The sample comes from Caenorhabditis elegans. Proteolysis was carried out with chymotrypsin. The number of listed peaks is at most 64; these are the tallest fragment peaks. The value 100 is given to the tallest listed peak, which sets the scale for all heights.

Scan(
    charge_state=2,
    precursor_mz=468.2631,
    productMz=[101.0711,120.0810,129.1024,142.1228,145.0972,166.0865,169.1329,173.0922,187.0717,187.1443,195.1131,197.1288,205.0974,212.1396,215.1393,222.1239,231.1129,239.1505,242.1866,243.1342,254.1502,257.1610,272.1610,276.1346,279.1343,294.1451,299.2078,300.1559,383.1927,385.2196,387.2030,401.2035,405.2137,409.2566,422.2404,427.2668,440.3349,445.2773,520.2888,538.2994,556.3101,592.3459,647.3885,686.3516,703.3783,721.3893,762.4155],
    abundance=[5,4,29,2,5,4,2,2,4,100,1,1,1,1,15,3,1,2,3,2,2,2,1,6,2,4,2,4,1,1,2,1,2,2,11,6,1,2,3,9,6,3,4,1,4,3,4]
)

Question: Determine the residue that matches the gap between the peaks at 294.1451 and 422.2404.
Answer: They sit 128.0953 apart, and that matches lysine (K) (residue mass 128.0950).

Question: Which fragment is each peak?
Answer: 166.0865 y1, 294.1451 y2, 422.2404 y3, 592.3459 y5, 721.3893 y6, 215.1393 b2, 401.2035 b4, 276.1346 y2-H2O, 405.2137 y3-NH3, 703.3783 y6-H2O, 197.1288 b2-H2O, 383.1927 b4-H2O, 187.1443 a2, 187.0717 int(EG), 242.1866 int(IK), 243.1342 int(LE), 257.1610 int(KQ), 299.2078 int(GIK), 300.1559 int(LEG), 427.2668 int(GIKQ), 101.0711 imm(Q), 120.0810 imm(F)

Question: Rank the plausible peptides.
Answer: TLEGIKQF
Estimated confidence: very high, 99%

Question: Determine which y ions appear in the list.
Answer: y1, y2, y3, y5 and y6.